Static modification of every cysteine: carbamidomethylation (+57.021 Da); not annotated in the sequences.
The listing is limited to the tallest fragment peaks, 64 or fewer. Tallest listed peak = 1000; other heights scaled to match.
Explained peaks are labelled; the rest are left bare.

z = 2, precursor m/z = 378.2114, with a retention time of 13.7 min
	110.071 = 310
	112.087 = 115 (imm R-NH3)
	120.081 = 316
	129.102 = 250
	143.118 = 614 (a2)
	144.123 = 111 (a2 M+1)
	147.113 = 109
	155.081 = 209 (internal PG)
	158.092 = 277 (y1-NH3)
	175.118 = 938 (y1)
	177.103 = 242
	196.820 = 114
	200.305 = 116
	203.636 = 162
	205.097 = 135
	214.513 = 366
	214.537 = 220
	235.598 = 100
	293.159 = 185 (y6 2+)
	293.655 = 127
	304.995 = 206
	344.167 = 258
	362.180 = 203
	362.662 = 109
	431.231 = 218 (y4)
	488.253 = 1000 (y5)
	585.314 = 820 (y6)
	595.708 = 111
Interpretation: GLPGAQGR
Reliability: strong
Elemental formula: C31H54N12O10
Calculated monoisotopic mass: 754.4086 Da
Intensity explained: 56%
Backbone bonds with an ion: 4 of 7
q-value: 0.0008
Species: Mycobacterium tuberculosis
Measured neutral mass: 754.408 Da

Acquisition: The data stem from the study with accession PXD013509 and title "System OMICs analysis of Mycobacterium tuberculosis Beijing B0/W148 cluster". The sample was obtained from Mycobacterium tuberculosis. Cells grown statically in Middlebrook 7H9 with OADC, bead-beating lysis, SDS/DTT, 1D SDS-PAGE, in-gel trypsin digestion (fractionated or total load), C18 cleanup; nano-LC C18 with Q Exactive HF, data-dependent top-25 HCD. Recorded for this sample: material: cells; medium: Middlebrook 7H9 with OADC; extract: whole-cell lysate, in-gel trypsin digest. Cleavage enzyme: trypsin.